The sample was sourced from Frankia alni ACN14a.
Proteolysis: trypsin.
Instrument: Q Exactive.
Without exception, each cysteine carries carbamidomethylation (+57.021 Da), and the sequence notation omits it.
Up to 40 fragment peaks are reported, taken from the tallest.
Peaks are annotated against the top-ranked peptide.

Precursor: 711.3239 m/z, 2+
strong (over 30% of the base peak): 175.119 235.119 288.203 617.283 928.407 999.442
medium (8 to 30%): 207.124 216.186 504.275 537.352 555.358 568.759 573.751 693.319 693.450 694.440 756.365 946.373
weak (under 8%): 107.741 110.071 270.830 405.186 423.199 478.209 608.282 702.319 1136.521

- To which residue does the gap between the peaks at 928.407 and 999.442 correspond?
  The step is 71.035; alanine (A) has residue mass 71.037 and matches it.

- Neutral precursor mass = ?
  The calculation (m/z − 1.00728) × 2 returns 1420.633 Da.

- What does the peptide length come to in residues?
  The peptide has 13 residues.

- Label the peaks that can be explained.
  - imm. H, 110.07
- y_1, 175.12
- internal PH-CO, 207.12
- internal PH, 235.12
- y_2, 288.20
- b_4-H2O, 405.19
- b_4, 423.20
- y_4, 504.28
- y_10²⁺, 568.76
- y_11-H2O²⁺, 608.28
- y_11²⁺, 617.28
- p-H2O²⁺, 702.32
- y_6, 756.37
- y_8, 928.41
- y_9, 999.44
- y_10, 1136.52

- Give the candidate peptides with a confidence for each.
  STPHAGDHDTDLR [0.99]

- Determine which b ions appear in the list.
  b4.

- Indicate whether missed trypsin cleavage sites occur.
  It has none.